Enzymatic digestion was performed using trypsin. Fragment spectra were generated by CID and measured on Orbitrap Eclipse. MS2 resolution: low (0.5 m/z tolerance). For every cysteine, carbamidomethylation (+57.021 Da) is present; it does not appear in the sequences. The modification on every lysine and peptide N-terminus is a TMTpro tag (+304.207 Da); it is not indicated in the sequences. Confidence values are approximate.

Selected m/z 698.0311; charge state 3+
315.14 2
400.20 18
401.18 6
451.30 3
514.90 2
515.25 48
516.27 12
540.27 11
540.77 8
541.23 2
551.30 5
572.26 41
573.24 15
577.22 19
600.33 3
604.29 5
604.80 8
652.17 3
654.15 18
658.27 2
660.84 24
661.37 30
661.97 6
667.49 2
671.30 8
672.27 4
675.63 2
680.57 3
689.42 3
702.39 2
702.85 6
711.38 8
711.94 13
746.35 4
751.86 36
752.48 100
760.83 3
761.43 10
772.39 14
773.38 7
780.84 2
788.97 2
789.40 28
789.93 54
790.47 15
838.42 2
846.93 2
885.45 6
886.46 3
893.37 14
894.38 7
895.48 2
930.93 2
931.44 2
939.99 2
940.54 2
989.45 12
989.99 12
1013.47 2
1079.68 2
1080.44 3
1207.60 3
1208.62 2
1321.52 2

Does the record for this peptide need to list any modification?
None.

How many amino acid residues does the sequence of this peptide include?
The peptide is 16 residues long.

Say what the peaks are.
400.20 y3 +PQR, 515.25 y4 +D, 572.26 y5 +G, 671.30 y6 +V, 772.39 y7 +T, 885.45 y8 +I, 1013.47 y9 +Q, 600.33 y10++ +W, 746.35 b5, 893.37 b6 +F, 540.27 b7++ +W, 1207.60 b8 +Q, 604.29 b8++, 660.84 b9++ +I, 711.38 b10++ +T, 760.83 b11++ +V, 789.40 b12++ +G, 846.93 b13++ +D, 751.86 b11-H2O++, 401.18 y3 M+1, 516.27 y4 M+1, 573.24 y5 M+1, 672.27 y6 M+1, 773.38 y7 M+1, 894.38 b6 M+1, 1208.62 b8 M+1

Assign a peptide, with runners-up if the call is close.
PADSAFWQITVGDPQR (very strong, 99%)